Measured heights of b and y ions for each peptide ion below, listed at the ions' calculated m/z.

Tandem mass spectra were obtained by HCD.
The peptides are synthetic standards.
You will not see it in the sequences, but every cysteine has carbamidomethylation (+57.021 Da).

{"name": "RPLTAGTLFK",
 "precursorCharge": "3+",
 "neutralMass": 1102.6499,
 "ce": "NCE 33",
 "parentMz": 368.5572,
 "peak_list": [[147.113, 55, "y1"], [204.136, 2, "y3++"], [234.650, 2, "b4++"], [254.161, 100, "b2"], [254.660, 2, "y4++"], [294.181, 82, "y2"], [367.245, 97, "b3"], [407.265, 30, "y3"], [468.293, 35, "b4"], [508.313, 11, "y4"], [539.330, 7, "b5"], [565.334, 30, "y5"], [596.352, 10, "b6"], [636.372, 22, "y6"], [697.399, 2, "b7"], [737.419, 3, "y7"]]}

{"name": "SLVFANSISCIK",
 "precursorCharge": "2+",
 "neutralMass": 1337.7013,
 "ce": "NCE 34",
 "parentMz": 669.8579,
 "peak_list": [[147.113, 84, "y1"], [201.123, 100, "b2"], [260.197, 16, "y2"], [300.192, 27, "b3"], [507.260, 78, "y4"], [620.344, 14, "y5"], [707.376, 10, "y6"], [821.419, 43, "y7"], [892.456, 45, "y8"], [1039.524, 54, "y9"], [1138.593, 15, "y10"]]}

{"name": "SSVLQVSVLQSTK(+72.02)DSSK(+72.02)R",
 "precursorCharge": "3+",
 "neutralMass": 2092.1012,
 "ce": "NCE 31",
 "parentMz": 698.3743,
 "peak_list": [[175.071, 11, "b2"], [175.119, 100, "y1"], [274.140, 52, "b3"], [375.235, 12, "y2"], [387.224, 29, "b4"], [432.725, 22, "y6++"], [462.267, 19, "y3"], [515.282, 12, "b5"], [526.765, 3, "y8++"], [549.299, 42, "y4"], [614.351, 22, "b6"], [647.336, 24, "y10++"], [664.326, 75, "y5"], [789.920, 4, "y13++"], [816.428, 2, "b15++"], [864.442, 57, "y6"], [913.535, 2, "b9"], [965.490, 52, "y7"], [1052.522, 49, "y8"], [1180.580, 18, "y9"], [1293.664, 15, "y10"], [1392.733, 3, "y11"], [1479.765, 1, "y12"]]}

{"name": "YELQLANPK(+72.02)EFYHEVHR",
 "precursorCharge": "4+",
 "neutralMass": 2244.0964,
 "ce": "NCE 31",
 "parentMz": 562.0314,
 "peak_list": [[156.593, 1, "y2++"], [175.119, 35, "y1"], [270.648, 1, "y4++"], [293.113, 46, "b2"], [312.178, 12, "y2"], [339.178, 14, "y5++"], [406.197, 15, "b3"], [411.246, 17, "y3"], [420.709, 4, "y6++"], [471.902, 65, "y10+++"], [494.243, 14, "y7++"], [534.256, 27, "b4"], [540.289, 22, "y4"], [558.765, 18, "y8++"], [612.293, 2, "b14+++"], [613.976, 1, "y14+++"], [647.340, 19, "b5"], [658.823, 26, "y9++"], [677.348, 22, "y5"], [707.349, 100, "y10++"], [718.377, 5, "b6"], [764.371, 17, "y11++"], [799.889, 5, "y12++"], [832.420, 1, "b7"], [840.411, 11, "y6"], [853.415, 1, "b13++"], [856.431, 2, "y13++"], [987.480, 16, "y7"], [1116.522, 17, "y8"], [1258.631, 1, "b10"], [1316.638, 3, "y9"], [1413.691, 1, "y10"]]}

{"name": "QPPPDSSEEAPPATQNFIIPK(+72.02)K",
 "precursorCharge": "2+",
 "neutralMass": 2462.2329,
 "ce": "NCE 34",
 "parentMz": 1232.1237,
 "peak_list": [[147.113, 3, "y1"], [323.171, 4, "b3"], [347.229, 13, "y2"], [444.282, 100, "y3"], [557.366, 15, "y4"], [1038.438, 6, "b10"], [1119.568, 4, "y20++"], [1328.757, 4, "y11"], [1425.810, 24, "y12"], [1496.847, 3, "y13"]]}

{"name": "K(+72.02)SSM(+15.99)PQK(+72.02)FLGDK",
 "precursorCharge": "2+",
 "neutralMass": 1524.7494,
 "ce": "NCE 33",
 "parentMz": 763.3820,
 "peak_list": [[147.113, 24, "y1"], [262.140, 7, "y2"], [288.155, 27, "b2"], [319.161, 28, "y3"], [375.187, 28, "b3"], [432.245, 17, "y4"], [502.774, 13, "y8++"], [522.223, 9, "b4"], [579.314, 23, "y5"], [779.430, 15, "y6"], [947.450, 4, "b7"], [1004.541, 100, "y8"], [1151.577, 6, "y9"], [1238.609, 20, "y10"], [1325.641, 11, "y11"]]}

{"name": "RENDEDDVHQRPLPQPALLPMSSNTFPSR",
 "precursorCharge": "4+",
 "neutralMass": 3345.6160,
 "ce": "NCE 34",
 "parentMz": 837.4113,
 "peak_list": [[175.119, 5, "y1"], [262.151, 1, "y2"], [359.204, 8, "y3"], [465.540, 1, "b11+++"], [497.891, 1, "b12+++"], [506.272, 5, "y4"], [515.221, 10, "b4"], [535.585, 7, "b13+++"], [555.726, 2, "b9++"], [562.264, 15, "y10++"], [567.936, 3, "b14+++"], [607.320, 5, "y5"], [610.622, 39, "b15+++"], [618.806, 3, "y11++"], [619.755, 1, "b10++"], [642.973, 8, "b16+++"], [644.263, 2, "b5"], [666.652, 31, "b17+++"], [697.806, 3, "b11++"], [704.347, 4, "b18+++"], [721.363, 3, "y6"], [759.290, 7, "b6"], [802.874, 12, "b13++"], [808.395, 9, "y7"], [851.401, 2, "b14++"], [874.317, 17, "b7"], [895.427, 25, "y8"], [915.430, 58, "b15++"], [963.956, 1, "b16++"], [973.386, 5, "b8"], [999.475, 24, "b17++"], [1026.467, 14, "y9"], [1056.017, 26, "b18++"], [1112.559, 18, "b19++"], [1123.520, 100, "y10"], [1236.604, 8, "y11"], [1349.688, 5, "y12"], [1517.778, 2, "y14"]]}

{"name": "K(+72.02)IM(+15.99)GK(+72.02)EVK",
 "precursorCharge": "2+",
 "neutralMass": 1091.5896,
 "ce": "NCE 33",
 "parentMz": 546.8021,
 "peak_list": [[147.113, 26, "y1"], [246.181, 17, "y2"], [314.207, 22, "b2"], [375.224, 10, "y3"], [390.202, 2, "y6++"], [446.744, 3, "y7++"], [518.264, 4, "b4"], [575.340, 4, "y4"], [632.361, 43, "y5"], [718.380, 5, "b5"], [779.397, 100, "y6"], [847.423, 6, "b6"], [892.481, 27, "y7"], [946.491, 1, "b7"]]}